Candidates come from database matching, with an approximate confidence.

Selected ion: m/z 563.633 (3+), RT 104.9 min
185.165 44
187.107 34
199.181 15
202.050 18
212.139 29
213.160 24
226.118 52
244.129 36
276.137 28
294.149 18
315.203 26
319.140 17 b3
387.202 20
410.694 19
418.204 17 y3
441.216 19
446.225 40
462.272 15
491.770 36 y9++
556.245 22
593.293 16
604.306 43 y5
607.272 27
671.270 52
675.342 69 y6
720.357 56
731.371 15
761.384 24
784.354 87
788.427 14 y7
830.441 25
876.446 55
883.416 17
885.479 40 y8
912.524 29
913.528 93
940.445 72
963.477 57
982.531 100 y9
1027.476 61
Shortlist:
1. GNFIM(ox)KPPLASVENR - 0.99
Modifications: oxidation on M5 | Molecular formula: C74H121N21O22S | Calculated monoisotopic mass: 1687.8716 Da | Backbone bonds with an ion: 7 of 14 | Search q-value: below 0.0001 | Protein: Dihydroorotase (pyrC, Q8KDK5) | Protein positions: 289-303 | Protein's organism: Chlorobaculum tepidum
Apparently also in the isolation window: VSGVLDDFM(ox)K [z=2] - b2 187.11, b3 244.13, y2 294.15, y3 441.22, y4 556.25, y5 671.27, y6 784.35, y8 940.45, y9 1027.48

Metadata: Sampled organism(s): Chlorobaculum tepidum TLS. Experimental condition: material: whole cell lysate; time: 40 hours post incubation. The peptides come from proteins digested with trypsin. MS2 fragmentation method: HCD.